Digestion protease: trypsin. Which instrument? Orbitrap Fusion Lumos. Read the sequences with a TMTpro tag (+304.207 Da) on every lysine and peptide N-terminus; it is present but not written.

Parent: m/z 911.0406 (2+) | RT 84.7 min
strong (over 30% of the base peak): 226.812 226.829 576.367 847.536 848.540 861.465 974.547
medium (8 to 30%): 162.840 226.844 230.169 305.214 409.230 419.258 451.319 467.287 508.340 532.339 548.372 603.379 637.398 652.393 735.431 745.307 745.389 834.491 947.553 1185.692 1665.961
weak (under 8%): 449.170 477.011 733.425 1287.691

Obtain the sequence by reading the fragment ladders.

The uncharged mass of the precursor at m/z 911.0406 (2+) is 1820.067 Da.

y series, reading in from the C-terminus, initial value water plus a proton (19.018):
y1 451.319: +432.301 = K(+304.21)
y2 637.398: +186.079 = W
y4 847.536: +210.138 = a gap, perhaps L/I + P
How far from the last y ion to MH+? 973.54 = a gap (residues unknown)

The b ions, taken from the N-terminus, build up from a proton (1.007):
b1 419.258: +418.251 = N with the terminal +304.21
b2 532.339: +113.081 = L/I
b3 603.379: +71.040 = A
b5 861.465: +258.086 = tentatively E + E
b6 974.547: +113.082 = L/I

Result: NLA[gap 258.086]L[gap 210.138]WK, incomplete where a mass is shown. Leu and Ile weigh the same, so both are written L.

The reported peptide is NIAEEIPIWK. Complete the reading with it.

- EE: calculated 258.085, observed 258.086
- PI: calculated 210.137, observed 210.138
Whole peptide: calculated 1820.069 Da, measured 1820.067.

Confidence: secure
Interpreted peaks: cleaved tag 305.214, b1 419.258, y1 451.319, b2 532.339, b3 603.379, y2 637.398, y4 847.536, y4 isotope 848.540, b5 861.465, b6 974.547